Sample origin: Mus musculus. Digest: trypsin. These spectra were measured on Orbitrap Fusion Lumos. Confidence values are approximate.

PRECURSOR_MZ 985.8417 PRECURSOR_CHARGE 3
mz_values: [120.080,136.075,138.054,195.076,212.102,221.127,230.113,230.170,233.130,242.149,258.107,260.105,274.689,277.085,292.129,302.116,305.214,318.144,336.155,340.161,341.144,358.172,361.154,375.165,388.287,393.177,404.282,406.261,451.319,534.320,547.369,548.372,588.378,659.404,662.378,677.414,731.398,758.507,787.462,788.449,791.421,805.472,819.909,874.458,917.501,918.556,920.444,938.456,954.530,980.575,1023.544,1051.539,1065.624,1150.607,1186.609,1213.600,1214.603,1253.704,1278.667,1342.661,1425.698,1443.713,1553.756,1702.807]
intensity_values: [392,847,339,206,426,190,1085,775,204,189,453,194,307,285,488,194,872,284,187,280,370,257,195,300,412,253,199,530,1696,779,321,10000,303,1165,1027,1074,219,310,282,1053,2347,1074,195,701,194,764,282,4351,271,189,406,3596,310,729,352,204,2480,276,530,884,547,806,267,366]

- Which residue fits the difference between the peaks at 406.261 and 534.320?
  It works out to 128.059, which fits glutamine (Q) (residue mass 128.059).

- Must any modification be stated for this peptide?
  Yes. Mods: a TMTpro tag on the N-terminus, oxidation on M5 and a TMTpro tag on K19.

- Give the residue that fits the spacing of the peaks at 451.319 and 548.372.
  The observed gap, 97.053, agrees with the residue mass of proline (P), 97.053.

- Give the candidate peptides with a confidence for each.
  [+304.2071]-TQQEM[+15.9949]LYQTQMSTFIQEPK[+304.2071]
Confidence: near certain
Also possible: none

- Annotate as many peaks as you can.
  451.319 y1, 548.372 y2, 274.689 y2(2+), 677.414 y3, 805.472 y4, 918.556 y5, 1065.624 y6, 1253.704 y8, 406.261 b1, 534.320 b2, 662.378 b3, 791.421 b4, 938.456 b5, 1051.539 b6, 1214.603 b7, 1342.661 b8, 1443.713 b9, 1702.807 b11, 659.404 y3-H2O, 787.462 y4-H2O, 788.449 y4-NH3, 874.458 b5-CH4SO, 920.444 b5-H2O, 1150.607 b7-CH4SO, 1278.667 b8-CH4SO, 1425.698 b9-H2O, 1553.756 b10-H2O, 1023.544 a6, 1186.609 a7, 212.102 internal-QT-H2O, 230.113 internal-QT, 242.149 internal-IQ, 258.107 internal-QE, 260.105 internal-QM, 277.085 internal-EM[+15.9949], 292.129 internal-YQ, 318.144 internal-STF-H2O, 336.155 internal-STF, 340.161 internal-QTQ-H2O, 358.172 internal-QTQ, 361.154 internal-TQM, 375.165 internal-YQT-H2O, 393.177 internal-YQT, 120.080 imm(F), 136.075 imm(Y), 305.214 intact tag

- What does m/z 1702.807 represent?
  You are looking at b11 at m/z 1702.807, which corresponds to the first 11 residues (TQQEMLYQTQM), charge 1+.

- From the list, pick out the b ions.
  b1, b2, b3, b4, b5, b6, b7, b8, b9 and b11.

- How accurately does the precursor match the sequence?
  Compared with the calculated m/z (985.8411), the error amounts to +0.6 ppm.